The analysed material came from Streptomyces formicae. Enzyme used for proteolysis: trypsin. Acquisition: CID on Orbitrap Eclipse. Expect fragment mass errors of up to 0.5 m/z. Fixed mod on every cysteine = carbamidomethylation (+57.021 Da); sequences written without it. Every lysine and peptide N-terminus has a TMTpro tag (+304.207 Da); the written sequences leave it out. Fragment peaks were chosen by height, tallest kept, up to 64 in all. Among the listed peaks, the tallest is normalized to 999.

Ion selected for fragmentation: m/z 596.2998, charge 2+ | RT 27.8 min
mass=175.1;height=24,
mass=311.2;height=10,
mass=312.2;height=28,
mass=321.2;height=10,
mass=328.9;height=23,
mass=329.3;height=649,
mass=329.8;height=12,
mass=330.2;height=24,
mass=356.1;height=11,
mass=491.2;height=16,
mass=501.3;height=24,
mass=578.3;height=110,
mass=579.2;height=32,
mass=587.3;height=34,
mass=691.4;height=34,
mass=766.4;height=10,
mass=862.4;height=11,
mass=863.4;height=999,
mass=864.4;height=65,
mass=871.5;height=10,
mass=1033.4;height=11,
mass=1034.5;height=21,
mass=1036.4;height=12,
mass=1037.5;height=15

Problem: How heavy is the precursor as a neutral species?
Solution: Result 1190.585 Da; calc: (m/z − 1.00728) × 2.

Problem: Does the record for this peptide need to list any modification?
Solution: No modification to report.

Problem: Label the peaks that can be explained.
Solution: {"y(1)": 175.1, "y(3)-NH3": 312.2, "y(3)": 329.3, "b(2)": 491.2, "y(5)": 501.3, "prec-H2O²⁺": 587.3, "b(4)": 691.4, "b(6)": 863.4, "b(6) iso1": 864.4}

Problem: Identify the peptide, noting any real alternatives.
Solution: GEAEGDPGR
Match probability: 0.99

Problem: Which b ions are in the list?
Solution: b2, b4 and b6.

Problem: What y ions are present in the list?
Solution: y1, y3 and y5.